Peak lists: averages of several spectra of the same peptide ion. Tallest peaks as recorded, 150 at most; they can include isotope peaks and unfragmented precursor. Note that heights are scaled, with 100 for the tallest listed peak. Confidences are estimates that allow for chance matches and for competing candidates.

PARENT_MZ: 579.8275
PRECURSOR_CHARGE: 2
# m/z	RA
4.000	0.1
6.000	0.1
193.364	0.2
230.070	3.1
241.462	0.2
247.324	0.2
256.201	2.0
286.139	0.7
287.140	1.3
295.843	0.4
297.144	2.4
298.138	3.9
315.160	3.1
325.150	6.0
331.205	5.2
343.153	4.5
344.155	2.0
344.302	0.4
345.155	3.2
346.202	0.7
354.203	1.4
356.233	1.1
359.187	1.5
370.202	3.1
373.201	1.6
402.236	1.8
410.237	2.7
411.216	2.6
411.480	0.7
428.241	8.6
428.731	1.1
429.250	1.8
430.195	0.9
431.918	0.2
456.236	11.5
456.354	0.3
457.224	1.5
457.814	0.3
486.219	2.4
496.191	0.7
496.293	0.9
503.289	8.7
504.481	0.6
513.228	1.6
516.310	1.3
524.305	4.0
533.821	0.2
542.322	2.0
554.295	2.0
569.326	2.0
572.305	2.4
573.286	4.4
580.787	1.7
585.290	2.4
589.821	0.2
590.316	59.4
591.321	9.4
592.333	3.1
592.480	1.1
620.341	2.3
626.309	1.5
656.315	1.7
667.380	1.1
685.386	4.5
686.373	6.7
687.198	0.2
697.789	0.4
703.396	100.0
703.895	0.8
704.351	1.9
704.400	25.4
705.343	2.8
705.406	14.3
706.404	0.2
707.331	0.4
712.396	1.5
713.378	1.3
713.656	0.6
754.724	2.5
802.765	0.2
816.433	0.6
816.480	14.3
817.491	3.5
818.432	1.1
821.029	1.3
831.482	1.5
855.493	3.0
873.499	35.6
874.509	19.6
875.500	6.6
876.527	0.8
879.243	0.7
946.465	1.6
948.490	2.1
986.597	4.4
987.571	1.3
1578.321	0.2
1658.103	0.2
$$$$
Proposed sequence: GDLGIISTAVGR
Assignment confidence: near certain, 99%
Mods: none; Formula: C49H87N15O17; Calculated mass: 1157.6404 Da; Stretches of unproven order: G1-D2, V10-R12
Fragment annotation:
y3	331.205
y4	402.236
y5	503.289
y6	590.316
y7	703.396
y8	816.480
y9	873.499
y10	986.597
b3	286.139
b4	343.153
b5	456.236
b6	569.326
y6-H2O	572.305
y6-NH3	573.286
y6-NH3++	287.140
y7-H2O	685.386
y7-NH3	686.373
y9-H2O	855.493
y9-H2O++	428.241
y9-NH3++	428.731
b4-H2O	325.150
a4	315.160
internal STAV	359.187
internal ISTA	373.201
b4 M+1	344.155
y6 M+1	591.321
y6 M+2	592.333
y7 M+1	704.400
y7 M+2	705.406
y7 M+3	706.404
y8 M+1	817.491
y9 M+1	874.509
y9 M+2	875.500

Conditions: Sample source (organism): Zea mays. Fragmentation | CID.